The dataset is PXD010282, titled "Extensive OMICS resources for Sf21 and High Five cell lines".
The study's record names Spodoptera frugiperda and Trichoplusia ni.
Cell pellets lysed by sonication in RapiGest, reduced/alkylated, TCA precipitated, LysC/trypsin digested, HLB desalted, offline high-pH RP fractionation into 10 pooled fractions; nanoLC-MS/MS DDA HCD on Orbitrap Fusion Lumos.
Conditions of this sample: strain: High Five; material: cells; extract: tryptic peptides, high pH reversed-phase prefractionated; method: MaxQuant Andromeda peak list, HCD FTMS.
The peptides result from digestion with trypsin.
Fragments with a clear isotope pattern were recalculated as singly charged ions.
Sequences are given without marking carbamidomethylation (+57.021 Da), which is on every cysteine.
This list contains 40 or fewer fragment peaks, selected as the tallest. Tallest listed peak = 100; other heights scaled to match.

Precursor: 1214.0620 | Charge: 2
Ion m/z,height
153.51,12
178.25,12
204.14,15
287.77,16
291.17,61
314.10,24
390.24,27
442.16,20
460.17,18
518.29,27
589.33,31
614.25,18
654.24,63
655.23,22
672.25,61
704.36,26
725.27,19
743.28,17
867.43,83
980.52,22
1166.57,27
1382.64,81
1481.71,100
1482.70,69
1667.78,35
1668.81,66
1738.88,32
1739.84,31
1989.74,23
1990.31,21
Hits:
#1 QSDEQTASVVTDADIYDAQVSGK: 0.99
Error: +0.4 ppm; Share of listed intensity explained: 66%; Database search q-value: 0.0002; From protein: Bifunctional lysine-specific demethylase and histidyl-hydroxylase (LOC113505739, A0A7E5WU31); Position in protein: 93-115; Taxon: Trichoplusia ni; Measured neutral mass: 2426.109 Da
Explained peaks:
y14: 1481.71
y8: 867.43
y13: 1382.64
b6-NH3: 672.25
y3: 291.17
y16: 1667.78
y17: 1738.88
y6: 589.33
y5: 518.29
y4: 390.24
y11: 1166.57
y7: 704.36
b3-NH3: 314.10
y9: 980.52
b4-H2O: 442.16
b4: 460.17
b7-NH3: 743.28
y2: 204.14